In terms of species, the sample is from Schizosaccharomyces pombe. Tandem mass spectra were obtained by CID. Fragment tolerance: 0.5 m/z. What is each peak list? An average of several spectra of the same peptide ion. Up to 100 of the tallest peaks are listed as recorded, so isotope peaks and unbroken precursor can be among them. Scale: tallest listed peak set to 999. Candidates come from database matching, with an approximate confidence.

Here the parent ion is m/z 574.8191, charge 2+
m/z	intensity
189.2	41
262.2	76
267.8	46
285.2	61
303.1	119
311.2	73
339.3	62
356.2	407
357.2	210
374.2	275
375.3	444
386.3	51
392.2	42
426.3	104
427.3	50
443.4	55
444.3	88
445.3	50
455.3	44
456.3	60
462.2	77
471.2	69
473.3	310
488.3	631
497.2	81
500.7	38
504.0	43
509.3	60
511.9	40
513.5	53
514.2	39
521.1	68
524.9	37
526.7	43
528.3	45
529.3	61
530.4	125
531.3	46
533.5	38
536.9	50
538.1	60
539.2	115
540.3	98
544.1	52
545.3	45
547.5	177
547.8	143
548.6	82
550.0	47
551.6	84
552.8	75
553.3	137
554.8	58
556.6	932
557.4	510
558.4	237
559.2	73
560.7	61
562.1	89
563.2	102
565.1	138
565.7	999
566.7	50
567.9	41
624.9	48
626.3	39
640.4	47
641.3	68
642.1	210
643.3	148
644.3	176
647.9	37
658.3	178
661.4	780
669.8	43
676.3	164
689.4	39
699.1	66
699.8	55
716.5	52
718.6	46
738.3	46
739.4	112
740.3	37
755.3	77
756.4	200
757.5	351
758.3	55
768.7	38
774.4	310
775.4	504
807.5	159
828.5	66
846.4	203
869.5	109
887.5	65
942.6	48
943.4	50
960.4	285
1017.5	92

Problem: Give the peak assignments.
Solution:
ion	m/z
y(2) +GI	189.2
y(3) +N	303.1
y(4) +A	374.2
y(5) +V	473.3
y(7) +ST	661.4
y(8) +L	774.4
y(9) +I	887.5
b(2) +NF	262.2
b(3) +I	375.3
b(4) +L	488.3
b(6) +ST	676.3
b(7) +V	775.4
b(8) +A	846.4
b(9) +N	960.4
b(10) +G	1017.5
y(4)-H2O	356.2
y(7)-NH3	644.3
y(8)-H2O	756.4
y(9)-H2O	869.5
b(4)-NH3	471.2
b(6)-H2O	658.3
b(8)-H2O	828.5
b(9)-NH3	943.4
parent-H2O²⁺	565.7

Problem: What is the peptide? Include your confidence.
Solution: NFILSTVANGI, 99%

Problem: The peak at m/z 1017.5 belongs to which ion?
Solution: The ion b(10) gives the peak at m/z 1017.5; it corresponds to the first 10 residues (NFILSTVANG), charge 1+.

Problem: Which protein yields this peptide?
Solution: Ubiquinone biosynthesis monooxygenase COQ6, mitochondrial (coq6, Q9Y7Z9), residues 469 to 479.